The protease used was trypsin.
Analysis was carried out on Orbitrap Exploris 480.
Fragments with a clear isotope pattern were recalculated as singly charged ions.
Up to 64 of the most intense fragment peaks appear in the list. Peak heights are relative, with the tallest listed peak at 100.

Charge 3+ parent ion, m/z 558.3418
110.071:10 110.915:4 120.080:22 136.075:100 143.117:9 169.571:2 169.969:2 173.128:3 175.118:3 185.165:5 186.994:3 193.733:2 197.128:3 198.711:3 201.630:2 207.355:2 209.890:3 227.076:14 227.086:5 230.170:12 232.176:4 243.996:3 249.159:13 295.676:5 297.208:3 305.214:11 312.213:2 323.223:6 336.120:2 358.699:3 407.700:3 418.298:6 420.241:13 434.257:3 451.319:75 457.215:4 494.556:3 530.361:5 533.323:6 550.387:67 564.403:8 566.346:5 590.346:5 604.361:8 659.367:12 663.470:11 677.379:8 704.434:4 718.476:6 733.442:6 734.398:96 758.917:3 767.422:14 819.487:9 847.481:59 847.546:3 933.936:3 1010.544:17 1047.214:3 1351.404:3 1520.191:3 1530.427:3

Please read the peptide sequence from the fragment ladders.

The precursor m/z of 558.3418 at charge 3+ translates to a neutral mass of 1672.004 Da.

y series, C-terminal end first, starting from the mass of water plus a proton (19.018):
y1 451.319: +432.301 = K(+304.21)
y2 550.387: +99.068 = V
y3 663.470: +113.083 = L/I
From the final y ion to the whole peptide (MH+): 1009.54 = residues not identified by this step

Starting from a proton (1.007), the b series reads from the N-terminus:
b1 420.241: +419.234 = D with the terminal +304.21
b2 533.323: +113.082 = L/I
b3 590.346: +57.023 = G
b4 677.379: +87.033 = S
b5 734.398: +57.019 = G
b6 847.481: +113.083 = L/I
b7 1010.544: +163.063 = Y
Difference between MH+ less water and the last b ion: 644.46 = residues not identified by this step

Answer: the peptide is (tmtpro)-DLGSGIYIVK(tmtpro), with calculated mass 1672.006 Da. The mass differences alone cannot distinguish L from I.

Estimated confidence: very high
Peak labels:
136.075  Imm-Y
305.214  intact tag
420.241  b(1)
451.319  y(1)
533.323  b(2)
550.387  y(2)
590.346  b(3)
659.367  b(4)-H2O
663.470  y(3)
677.379  b(4)
734.398  b(5)
819.487  a(6)
847.481  b(6)
1010.544  b(7)